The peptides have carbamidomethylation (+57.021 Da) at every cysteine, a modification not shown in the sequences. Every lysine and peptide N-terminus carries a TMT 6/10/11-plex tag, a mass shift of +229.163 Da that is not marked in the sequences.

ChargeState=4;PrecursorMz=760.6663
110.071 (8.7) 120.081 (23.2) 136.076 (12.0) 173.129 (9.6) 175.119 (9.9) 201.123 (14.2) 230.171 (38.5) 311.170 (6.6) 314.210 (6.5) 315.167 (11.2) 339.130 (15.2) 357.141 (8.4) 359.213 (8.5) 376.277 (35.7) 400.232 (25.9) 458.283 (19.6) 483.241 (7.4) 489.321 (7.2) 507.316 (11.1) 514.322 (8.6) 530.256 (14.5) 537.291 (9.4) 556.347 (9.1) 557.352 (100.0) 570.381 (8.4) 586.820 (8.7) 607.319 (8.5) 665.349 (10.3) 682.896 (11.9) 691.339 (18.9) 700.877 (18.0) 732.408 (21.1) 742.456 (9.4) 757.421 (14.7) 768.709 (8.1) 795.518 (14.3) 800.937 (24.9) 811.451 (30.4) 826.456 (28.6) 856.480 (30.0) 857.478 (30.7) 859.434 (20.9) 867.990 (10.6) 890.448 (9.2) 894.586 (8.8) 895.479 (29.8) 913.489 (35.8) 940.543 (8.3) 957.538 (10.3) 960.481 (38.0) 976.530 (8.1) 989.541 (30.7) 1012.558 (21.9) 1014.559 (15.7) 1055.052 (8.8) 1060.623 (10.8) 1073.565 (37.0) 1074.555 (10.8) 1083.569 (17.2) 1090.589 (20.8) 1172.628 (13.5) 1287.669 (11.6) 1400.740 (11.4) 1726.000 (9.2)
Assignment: EVVPGDSVNSLLSILDVITGHQHPQR
Estimated confidence: 99%
PTMs: only the fixed ones
Elemental formula: C130[13C]4H220N37[15N]O42
Calculated mass: 3038.6352 Da
Error: +0.3 ppm
Bond coverage: 20 of 25
Fragment assignments: imm. H (110.071) | internal-SL-CO (173.129) | y1 (175.119) | internal-SL (201.123) | intact tag (230.171) | internal-SLL (314.210) | internal-NSL (315.167) | internal-PGDS (357.141) | b1 (359.213) | y3 (400.232) | b2 (458.283) | y4 (537.291) | b3 (557.352) | y10++ (586.820) | y5 (665.349) | y12++ (700.877) | y13++ (757.421) | y14++ (800.937) | b6 (826.456) | y15++ (857.478) | y7 (859.434) | b7-H2O (895.479) | b7 (913.489) | y17++ (957.538) | y8 (960.481) | b8 (1012.558) | y18++ (1014.559) | y9 (1073.565) | y10 (1172.628) | y11 (1287.669) | y12 (1400.740)

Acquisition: The specimen is from Felis catus. Proteolytic enzyme: trypsin. Source instrument: Orbitrap Fusion Lumos.